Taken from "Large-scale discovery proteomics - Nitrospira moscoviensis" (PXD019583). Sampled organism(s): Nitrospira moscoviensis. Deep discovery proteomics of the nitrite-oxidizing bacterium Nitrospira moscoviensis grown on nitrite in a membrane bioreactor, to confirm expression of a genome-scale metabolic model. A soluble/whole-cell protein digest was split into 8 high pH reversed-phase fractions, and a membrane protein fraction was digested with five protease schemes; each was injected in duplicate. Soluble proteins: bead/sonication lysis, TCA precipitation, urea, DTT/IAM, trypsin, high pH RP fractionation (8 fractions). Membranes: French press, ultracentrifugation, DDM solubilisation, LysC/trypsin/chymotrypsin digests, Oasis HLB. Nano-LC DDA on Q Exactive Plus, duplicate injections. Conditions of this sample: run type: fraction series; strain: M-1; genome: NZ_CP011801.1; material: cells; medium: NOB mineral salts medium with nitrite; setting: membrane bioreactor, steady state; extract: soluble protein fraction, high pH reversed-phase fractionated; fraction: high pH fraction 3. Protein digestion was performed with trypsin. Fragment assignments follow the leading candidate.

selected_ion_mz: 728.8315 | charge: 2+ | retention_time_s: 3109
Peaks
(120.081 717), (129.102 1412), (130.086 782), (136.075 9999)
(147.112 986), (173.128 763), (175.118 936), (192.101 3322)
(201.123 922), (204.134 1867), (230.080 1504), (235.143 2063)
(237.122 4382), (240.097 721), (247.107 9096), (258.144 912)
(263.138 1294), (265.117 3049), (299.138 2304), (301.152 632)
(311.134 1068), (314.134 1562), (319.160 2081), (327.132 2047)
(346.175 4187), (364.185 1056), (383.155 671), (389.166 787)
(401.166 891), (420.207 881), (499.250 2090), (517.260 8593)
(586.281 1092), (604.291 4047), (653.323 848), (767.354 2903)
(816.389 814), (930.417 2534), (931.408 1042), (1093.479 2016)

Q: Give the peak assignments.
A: 147.112: y1 | 204.134: y2 | 319.160: y3 | 420.207: y4 | 517.260: y5 | 604.291: y6 | 767.354: y7 | 930.417: y8 | 1093.479: y9 | 265.117: b2 | 364.185: b3 | 129.102: y1-H2O | 130.086: y1-NH3 | 301.152: y3-H2O | 499.250: y5-H2O | 586.281: y6-H2O | 247.107: b2-H2O | 346.175: b3-H2O | 237.122: a2 | 173.128: internal TV-CO | 201.123: internal TV | 235.143: internal VY-CO | 263.138: internal VY | 299.138: internal YY-CO | 314.134: internal PTD | 327.132: internal YY | 401.166: internal SPTD | 136.075: Y immonium

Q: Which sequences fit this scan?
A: YTVYYYSPTDGK (99%)

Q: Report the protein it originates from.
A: DUF3386 family protein (NITMOv2_2388, A0A0K2GCX5), residues 167 to 178.

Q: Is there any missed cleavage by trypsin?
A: It has none.